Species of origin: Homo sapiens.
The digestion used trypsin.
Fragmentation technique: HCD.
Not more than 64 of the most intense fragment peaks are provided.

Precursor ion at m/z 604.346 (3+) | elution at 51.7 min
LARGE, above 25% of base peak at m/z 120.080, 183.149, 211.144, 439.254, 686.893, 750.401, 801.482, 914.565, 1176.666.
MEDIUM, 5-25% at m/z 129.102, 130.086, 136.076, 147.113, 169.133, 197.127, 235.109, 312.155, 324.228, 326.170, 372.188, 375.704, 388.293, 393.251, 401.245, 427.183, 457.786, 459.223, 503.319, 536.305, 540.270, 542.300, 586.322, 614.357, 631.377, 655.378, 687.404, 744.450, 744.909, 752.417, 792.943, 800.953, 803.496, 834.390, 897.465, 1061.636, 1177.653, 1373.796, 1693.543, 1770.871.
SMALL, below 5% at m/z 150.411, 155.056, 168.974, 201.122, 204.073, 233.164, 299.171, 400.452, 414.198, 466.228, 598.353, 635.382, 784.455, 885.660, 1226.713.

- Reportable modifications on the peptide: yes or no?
  No modification to report.

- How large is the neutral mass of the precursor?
  Subtract 1.00728 from the m/z and multiply the result by 3: 1810.016 Da.

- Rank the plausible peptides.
  PILDPVDFLGLQDKIK, confident

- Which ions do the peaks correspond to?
  147.113 is y1+, 388.293 is y3+, 503.319 is y4+, 631.377 is y5+, 801.482 is y7+, 401.245 is y7++, 914.565 is y8+, 457.786 is y8++, 1061.636 is y9+, 1176.666 is y10+, 686.893 is y12++, 800.953 is y14++, 211.144 is b2+, 324.228 is b3+, 439.254 is b4+, 536.305 is b5+, 635.382 is b6+, 750.401 is b7+, 897.465 is b8+, 129.102 is y1-H2O+, 130.086 is y1-NH3+, 614.357 is y5-NH3+, 784.455 is y7-NH3+, 183.149 is a2+, 169.133 is PV-CO internal, 197.127 is PV internal, 299.171 is GLQ internal, 312.155 is DPV internal, 326.170 is LDP internal, 372.188 is QDK internal, 414.198 is GLQD internal, 427.183 is DPVD internal, 459.223 is PVDF internal, 120.080 is immonium F